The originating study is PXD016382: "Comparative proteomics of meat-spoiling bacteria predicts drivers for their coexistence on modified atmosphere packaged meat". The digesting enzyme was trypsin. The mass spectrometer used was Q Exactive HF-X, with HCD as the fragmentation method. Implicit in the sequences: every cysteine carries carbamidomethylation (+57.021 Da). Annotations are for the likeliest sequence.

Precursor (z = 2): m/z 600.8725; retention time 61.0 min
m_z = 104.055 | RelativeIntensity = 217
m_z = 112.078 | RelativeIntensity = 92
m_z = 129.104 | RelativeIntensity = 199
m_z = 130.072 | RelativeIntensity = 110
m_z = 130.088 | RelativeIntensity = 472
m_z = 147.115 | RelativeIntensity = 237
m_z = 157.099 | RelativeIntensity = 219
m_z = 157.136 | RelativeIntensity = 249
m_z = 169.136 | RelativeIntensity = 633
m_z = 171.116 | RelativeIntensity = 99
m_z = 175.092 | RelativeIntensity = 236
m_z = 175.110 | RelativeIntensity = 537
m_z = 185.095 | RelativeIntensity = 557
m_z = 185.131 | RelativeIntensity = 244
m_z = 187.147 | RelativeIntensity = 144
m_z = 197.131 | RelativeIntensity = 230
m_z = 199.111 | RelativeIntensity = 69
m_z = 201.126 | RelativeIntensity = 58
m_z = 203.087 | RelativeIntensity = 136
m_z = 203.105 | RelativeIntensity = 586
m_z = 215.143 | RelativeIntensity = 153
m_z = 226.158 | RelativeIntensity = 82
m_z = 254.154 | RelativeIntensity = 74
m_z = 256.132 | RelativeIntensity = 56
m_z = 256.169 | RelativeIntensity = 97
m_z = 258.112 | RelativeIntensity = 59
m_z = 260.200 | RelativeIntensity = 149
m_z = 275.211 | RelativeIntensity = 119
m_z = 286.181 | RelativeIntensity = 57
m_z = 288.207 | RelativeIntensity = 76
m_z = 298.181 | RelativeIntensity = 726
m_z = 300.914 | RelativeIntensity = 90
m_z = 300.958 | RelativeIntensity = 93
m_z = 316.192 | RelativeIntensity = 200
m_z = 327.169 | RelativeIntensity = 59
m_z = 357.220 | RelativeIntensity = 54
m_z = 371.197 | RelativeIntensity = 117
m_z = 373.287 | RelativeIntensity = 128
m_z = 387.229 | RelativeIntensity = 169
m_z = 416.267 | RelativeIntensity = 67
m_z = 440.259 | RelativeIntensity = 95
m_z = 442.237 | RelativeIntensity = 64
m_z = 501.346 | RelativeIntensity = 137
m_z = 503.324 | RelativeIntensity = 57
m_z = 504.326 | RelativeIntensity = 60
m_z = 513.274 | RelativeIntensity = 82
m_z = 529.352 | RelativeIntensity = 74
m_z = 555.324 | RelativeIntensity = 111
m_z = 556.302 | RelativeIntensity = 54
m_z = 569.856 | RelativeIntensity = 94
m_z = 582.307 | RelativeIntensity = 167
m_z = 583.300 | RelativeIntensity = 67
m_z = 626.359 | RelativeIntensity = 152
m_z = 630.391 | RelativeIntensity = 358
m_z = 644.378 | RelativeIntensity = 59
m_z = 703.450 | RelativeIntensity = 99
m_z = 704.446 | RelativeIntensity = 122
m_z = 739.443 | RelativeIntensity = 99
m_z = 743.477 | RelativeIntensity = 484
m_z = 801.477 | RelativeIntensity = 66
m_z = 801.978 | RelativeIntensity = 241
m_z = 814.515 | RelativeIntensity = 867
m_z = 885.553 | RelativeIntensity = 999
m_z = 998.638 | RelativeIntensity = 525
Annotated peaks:
129.104 y1-H2O
130.088 y1-NH3
147.115 y1
157.136 internal LA-CO
175.110 a2
185.095 b2-H2O
185.131 internal LA
187.147 internal TL-CO
197.131 internal TL-H2O
203.105 b2
215.143 internal TL
256.169 internal LAA
258.112 internal EQ
260.200 y2
286.181 internal TLA
298.181 b3-H2O
316.192 b3
357.220 internal TLAA
371.197 internal IEQ
373.287 y3
387.229 b4
440.259 b5-H2O
442.237 internal AIEQ
501.346 y4
630.391 y5
743.477 y6
814.515 y7
885.553 y8
998.638 y9
Match: TTLAAIEQLLK
P(correct): 99%
Calculated mass: 1199.7125 Da | Error: +14.9 ppm | Bonds covered: 9 of 10 | Precursor neutral mass: 1199.730 Da | Residues whose order the peaks leave open: none